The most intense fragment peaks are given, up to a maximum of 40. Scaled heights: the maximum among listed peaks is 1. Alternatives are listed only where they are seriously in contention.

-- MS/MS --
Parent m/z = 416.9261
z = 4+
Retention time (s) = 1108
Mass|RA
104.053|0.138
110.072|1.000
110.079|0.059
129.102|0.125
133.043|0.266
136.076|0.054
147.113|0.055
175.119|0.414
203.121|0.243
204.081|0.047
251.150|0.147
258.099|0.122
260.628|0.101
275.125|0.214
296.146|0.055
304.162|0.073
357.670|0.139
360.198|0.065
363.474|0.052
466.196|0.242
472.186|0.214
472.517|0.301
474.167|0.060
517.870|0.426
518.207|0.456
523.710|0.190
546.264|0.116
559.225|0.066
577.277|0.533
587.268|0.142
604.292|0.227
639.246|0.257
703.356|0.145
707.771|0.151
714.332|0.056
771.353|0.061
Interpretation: IHHC(cam)ADC(cam)GHC(cam)LER
Reliability: secure
Next best: none close
Mods: carbamidomethylation on C4, carbamidomethylation on C7 and carbamidomethylation on C10; Theoretical neutral mass: 1663.6766 Da; Error: -0.8 ppm; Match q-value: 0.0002; Protein: DHHC zinc finger domain-containing protein (BN1205_014050, B9PY64); Precursor neutral mass: 1663.675 Da; Stretches of unproven order: C10-L11
Assigned peaks: 110.072 [immonium H] | 133.043 [immonium C(cam)] | 175.119 [y1] | 251.150 [b2] | 275.125 [HH internal] | 304.162 [y2] | 357.670 [y5²⁺] | 363.474 [b9³⁺] | 466.196 [y7²⁺] | 472.186 [y11³⁺] | 472.517 [y11³⁺+i] | 517.870 [y12³⁺] | 518.207 [y12³⁺+i] | 523.710 [y8²⁺] | 559.225 [y9²⁺] | 577.277 [y4] | 639.246 [y10²⁺] | 707.771 [y11²⁺] | 714.332 [y5] | 771.353 [y6]

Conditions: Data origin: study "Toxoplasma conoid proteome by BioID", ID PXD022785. The sample was taken from Toxoplasma gondii RH. Recorded for this sample: strain: RH Δku80 TATi; material: tachyzoites; treatment: biotin; dose: 150 µM; time: 24 h; medium: ED1 medium in human foreskin fibroblasts; extract: streptavidin pulldown. Digestion protease: trypsin. The peptides were measured on Q Exactive.